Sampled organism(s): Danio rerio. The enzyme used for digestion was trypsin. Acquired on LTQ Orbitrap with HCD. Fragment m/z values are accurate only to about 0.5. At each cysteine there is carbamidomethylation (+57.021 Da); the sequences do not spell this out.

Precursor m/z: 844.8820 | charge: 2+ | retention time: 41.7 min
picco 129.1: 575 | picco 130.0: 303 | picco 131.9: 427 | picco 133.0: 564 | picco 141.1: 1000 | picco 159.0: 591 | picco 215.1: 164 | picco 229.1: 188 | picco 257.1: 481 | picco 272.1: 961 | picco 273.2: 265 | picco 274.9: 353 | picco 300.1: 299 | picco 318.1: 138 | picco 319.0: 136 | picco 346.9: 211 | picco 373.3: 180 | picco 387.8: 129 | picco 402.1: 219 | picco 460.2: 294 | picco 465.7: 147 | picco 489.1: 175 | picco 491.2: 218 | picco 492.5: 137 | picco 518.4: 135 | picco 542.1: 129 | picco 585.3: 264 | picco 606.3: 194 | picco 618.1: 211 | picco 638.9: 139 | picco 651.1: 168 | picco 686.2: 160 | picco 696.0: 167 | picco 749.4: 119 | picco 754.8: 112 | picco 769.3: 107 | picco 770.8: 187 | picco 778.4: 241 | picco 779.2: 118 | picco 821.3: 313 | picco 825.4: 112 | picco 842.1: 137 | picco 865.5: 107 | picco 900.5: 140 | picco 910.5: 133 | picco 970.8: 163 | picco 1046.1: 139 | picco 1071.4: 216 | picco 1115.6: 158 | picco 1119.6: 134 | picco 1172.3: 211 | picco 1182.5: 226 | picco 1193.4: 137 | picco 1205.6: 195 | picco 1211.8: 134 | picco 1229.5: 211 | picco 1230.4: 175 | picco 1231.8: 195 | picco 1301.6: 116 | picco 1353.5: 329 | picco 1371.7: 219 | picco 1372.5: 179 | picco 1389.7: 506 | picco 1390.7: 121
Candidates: {"LWCGTTSNYDTDKK": "near certain"}
Modified residues: only the fixed ones
Molecular formula: C72H109N19O26S
Monoisotopic mass: 1687.7512 Da
Precursor error: -1.0 ppm
Cleavages seen: 8 of 13
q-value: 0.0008
Protein match: Matrix metalloproteinase-9 (mmp9, Q7T317)
Residues: 371-384
Protein's organism: Danio rerio
Precursor neutral mass: 1687.749 Da
Interpreted peaks: 274.9 is y2 | 491.2 is y4 | 606.3 is y5 | 769.3 is y6 | 1071.4 is y9 | 1172.3 is y10 | 1229.5 is y11 | 1389.7 is y12 | 300.1 is b2 | 460.2 is b3 | 618.1 is b5 | 129.1 is y1-H2O | 257.1 is y2-H2O | 272.1 is a2 | 489.1 is a4 | 159.0 is Imm-W | 1230.4 is y11 isotope | 1390.7 is y12 isotope